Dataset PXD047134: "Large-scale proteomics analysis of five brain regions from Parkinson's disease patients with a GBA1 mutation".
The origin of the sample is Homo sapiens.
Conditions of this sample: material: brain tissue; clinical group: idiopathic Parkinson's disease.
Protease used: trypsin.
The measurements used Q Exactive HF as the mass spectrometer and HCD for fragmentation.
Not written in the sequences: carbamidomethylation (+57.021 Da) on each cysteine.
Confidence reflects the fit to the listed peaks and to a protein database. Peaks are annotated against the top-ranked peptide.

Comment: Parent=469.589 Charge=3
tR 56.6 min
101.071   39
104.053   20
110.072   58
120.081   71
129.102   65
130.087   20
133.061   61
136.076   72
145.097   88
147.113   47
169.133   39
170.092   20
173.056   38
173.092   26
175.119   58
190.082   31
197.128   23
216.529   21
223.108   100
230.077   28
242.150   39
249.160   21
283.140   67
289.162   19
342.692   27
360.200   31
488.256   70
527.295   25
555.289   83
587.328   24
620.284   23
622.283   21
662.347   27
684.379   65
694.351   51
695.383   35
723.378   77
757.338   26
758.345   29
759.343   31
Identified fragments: y1 +R = 175.12, y3 +GG = 289.16, y4 +A = 360.20, y5 +Q = 488.26, y6 +V = 587.33, y7 +P = 684.38, y7^2+ = 342.69, b5 = 555.29, b7 +PA = 723.38, a5 = 527.30, a7 = 695.38, imm. Q = 101.07
Sequence: DRPSVPAPVQAGGR
Conf.: confident, 99%
Modifications: none
Elemental formula: C59H99N21O19
Backbone bonds with an ion: 7 of 13
Organism: Homo sapiens
Measured neutral mass: 1405.745 Da
Residues the ladder does not order: D1-V5, P6-A7